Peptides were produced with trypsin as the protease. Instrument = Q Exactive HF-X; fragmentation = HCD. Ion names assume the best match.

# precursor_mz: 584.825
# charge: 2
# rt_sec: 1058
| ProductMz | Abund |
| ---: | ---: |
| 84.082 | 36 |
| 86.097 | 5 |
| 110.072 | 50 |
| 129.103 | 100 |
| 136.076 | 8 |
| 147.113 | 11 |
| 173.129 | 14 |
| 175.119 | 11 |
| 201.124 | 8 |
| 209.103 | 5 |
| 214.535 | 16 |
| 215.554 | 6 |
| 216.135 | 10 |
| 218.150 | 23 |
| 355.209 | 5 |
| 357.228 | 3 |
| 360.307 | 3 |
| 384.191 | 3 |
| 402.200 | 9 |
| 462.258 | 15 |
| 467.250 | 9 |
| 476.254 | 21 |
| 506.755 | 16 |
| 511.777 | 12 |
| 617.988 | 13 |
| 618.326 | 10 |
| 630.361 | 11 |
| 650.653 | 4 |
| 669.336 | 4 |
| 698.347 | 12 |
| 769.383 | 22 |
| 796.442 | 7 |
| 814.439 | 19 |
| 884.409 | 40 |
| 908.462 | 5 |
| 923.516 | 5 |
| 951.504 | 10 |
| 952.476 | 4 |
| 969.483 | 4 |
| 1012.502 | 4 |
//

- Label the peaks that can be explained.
  m/z 147.113: y1 +K
m/z 218.150: y2 +A
m/z 355.209: y3 +H
m/z 201.124: b2 +SL
m/z 357.228: b3 +R
m/z 630.361: b6 +TTA
m/z 814.439: b8 +PS
m/z 951.504: b9 +H
m/z 476.254: b9^2
m/z 511.777: b10^2 +A
m/z 129.103: y1-H2O
m/z 796.442: b8-H2O
m/z 467.250: b9-H2O^2
m/z 173.129: a2
m/z 84.082: immonium K-NH3
m/z 86.097: immonium L/I
m/z 110.072: immonium H

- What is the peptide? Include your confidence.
  1. SLRTTAPSHAK (very high, 99%)

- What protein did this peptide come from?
  Serine/threonine-protein phosphatase 1 regulatory subunit 10 (Ppp1r10, Q80W00), residues 197 to 207.

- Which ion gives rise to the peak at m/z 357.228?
  m/z 357.228 represents b3, namely the first 3 residues (SLR), charge 1+.

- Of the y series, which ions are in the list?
  y1, y2 and y3.